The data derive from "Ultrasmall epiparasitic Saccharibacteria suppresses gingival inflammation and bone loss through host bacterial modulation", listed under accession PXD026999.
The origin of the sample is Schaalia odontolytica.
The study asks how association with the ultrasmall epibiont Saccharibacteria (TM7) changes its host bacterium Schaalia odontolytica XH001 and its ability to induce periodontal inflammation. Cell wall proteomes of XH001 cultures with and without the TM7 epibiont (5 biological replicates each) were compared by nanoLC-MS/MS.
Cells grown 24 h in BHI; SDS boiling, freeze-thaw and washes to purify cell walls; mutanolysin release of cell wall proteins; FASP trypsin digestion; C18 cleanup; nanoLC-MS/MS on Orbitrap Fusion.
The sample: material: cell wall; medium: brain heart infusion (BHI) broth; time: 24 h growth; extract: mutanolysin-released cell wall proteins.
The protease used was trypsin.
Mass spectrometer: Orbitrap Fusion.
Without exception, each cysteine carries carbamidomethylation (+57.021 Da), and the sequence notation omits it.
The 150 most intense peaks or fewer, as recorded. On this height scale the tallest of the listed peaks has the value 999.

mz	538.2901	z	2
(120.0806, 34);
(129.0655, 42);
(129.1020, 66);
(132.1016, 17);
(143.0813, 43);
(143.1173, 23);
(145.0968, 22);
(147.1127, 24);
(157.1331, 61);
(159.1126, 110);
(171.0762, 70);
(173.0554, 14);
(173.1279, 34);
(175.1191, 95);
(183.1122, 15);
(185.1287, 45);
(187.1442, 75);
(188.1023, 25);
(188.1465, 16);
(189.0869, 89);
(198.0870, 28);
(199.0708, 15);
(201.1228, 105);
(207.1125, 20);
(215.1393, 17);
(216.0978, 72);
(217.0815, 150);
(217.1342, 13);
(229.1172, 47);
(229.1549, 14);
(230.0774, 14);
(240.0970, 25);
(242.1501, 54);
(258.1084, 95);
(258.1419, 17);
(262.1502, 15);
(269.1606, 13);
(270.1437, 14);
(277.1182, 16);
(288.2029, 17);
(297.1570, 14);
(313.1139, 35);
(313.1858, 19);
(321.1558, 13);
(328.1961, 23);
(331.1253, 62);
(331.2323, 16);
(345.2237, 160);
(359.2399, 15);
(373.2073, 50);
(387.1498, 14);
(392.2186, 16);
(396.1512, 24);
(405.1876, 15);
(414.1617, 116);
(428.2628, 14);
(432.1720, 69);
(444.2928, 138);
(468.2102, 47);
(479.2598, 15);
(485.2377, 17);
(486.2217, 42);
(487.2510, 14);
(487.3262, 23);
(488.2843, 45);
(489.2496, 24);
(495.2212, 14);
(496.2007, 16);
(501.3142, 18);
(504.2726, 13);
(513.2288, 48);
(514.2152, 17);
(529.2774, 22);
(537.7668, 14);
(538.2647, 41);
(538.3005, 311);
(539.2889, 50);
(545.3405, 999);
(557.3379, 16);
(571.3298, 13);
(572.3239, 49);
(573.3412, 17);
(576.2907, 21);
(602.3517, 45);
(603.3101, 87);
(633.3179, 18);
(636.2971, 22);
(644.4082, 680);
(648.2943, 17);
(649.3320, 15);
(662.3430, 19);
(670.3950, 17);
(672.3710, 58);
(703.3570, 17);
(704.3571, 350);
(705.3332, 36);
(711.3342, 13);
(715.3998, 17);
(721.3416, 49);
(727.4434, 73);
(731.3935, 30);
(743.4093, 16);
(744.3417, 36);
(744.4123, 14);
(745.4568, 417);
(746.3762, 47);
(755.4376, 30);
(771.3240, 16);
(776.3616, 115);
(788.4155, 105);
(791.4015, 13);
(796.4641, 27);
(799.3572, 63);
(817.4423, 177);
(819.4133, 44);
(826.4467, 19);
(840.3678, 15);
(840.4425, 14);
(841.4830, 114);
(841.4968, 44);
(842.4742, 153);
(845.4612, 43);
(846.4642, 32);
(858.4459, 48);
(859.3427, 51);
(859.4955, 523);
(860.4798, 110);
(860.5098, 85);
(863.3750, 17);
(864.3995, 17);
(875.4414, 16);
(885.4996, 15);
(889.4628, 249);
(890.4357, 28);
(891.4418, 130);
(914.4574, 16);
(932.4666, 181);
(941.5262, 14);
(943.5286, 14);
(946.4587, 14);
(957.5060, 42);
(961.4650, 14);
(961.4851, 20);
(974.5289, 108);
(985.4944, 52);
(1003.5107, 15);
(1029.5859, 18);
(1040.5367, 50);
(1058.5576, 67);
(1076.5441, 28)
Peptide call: TDNTVTVGLR
Posterior probability: 99%
Runners-up: none in contention
Mods: none
Formula: C44H78N14O17
Theoretical neutral mass: 1074.5669 Da
Intensity explained: 47%
Backbone bonds with an ion: 9 of 9
Protein: Isoleucine--tRNA ligase (ileS, A0A2X0UGV8)
Organism: Schaalia odontolytica
Precursor neutral mass: 1074.566 Da
Residues the ladder does not order: none
Labelled peaks:
175.1191 y(1) +R
288.2029 y(2) +L
345.2237 y(3) +G
444.2928 y(4) +V
545.3405 y(5) +T
644.4082 y(6) +V
745.4568 y(7) +T
859.4955 y(8) +N
974.5289 y(9) +D
217.0815 b(2) +TD
331.1253 b(3) +N
432.1720 b(4) +T
328.1961 y(3)-NH3
727.4434 y(7)-H2O
841.4830 y(8)-H2O
842.4742 y(8)-NH3
957.5060 y(9)-NH3
199.0708 b(2)-H2O
313.1139 b(3)-H2O
414.1617 b(4)-H2O
513.2288 b(5)-H2O
514.2152 b(5)-NH3
189.0869 a(2)
173.1279 int TV-CO
183.1122 int TV-H2O
188.1023 int NT-CO
198.0870 int NT-H2O
201.1228 int TV
216.0978 int NT
230.0774 int DN